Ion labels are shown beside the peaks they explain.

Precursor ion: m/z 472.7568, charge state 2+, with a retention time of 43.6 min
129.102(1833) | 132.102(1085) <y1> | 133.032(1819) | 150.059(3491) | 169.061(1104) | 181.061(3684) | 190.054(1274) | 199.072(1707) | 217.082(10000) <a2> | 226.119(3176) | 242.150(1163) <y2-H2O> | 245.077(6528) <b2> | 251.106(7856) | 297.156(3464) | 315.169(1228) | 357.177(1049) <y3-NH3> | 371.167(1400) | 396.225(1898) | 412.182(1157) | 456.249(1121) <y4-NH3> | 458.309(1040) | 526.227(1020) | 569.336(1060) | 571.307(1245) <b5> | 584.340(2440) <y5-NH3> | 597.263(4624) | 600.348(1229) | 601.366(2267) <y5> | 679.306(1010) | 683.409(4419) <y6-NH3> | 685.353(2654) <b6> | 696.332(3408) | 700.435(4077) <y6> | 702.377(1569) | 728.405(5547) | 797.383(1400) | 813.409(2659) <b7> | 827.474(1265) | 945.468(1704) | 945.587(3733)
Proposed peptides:
1. DEVKVNQI | confident
Modifications: none
Calculated mass: 943.4975 Da
Error: +1.7 ppm
Share of listed intensity explained: 39%
Source protein: COMM domain-containing protein 1 (COMMD1, Q8N668)
Protein positions: 164-171
Stretches of unproven order: D1-E2, K4-V5

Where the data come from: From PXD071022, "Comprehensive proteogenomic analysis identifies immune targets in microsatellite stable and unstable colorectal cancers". Derived from Homo sapiens. Conditions of this sample: material: primary tumor tissue (large intestine); clinical group: colorectal adenocarcinoma; extract: HLA class I peptides (W6/32 immunoprecipitation). Digestion: none; peptides measured without protease treatment. The spectra were recorded on Orbitrap Ascend.